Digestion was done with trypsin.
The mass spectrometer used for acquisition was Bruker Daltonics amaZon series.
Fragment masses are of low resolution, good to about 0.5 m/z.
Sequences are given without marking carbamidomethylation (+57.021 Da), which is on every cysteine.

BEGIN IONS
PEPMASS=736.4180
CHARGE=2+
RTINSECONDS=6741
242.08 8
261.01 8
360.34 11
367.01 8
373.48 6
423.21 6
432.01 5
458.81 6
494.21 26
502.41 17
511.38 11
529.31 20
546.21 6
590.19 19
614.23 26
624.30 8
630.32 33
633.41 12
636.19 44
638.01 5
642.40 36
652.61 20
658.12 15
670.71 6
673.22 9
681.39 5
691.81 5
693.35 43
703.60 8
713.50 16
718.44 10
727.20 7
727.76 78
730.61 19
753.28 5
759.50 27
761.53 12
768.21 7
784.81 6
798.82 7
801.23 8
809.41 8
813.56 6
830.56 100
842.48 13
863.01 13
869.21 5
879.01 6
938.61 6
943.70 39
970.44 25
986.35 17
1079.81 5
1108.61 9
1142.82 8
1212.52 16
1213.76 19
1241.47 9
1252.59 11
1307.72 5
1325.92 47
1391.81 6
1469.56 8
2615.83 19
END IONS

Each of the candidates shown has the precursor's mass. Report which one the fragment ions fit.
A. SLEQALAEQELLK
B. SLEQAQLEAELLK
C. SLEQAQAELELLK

Answer: A
b and y ions matched to peaks: 16 for A, 10 for B and 10 for C.

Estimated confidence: almost certain, 99%
Peak identities: 373.48: y3; 502.41: y4; 630.32: y5; 759.50: y6; 830.56: y7; 943.70: y8; 1142.82: y10; 636.19: y11²⁺; 693.35: y12²⁺; 529.31: b5; 642.40: b6; 713.50: b7; 842.48: b8; 970.44: b9; 1212.52: b11; 1325.92: b12; 813.56: y7-NH3; 511.38: b5-H2O; 624.30: b6-H2O; 1307.72: b12-H2O; 727.76: precursor-H2O²⁺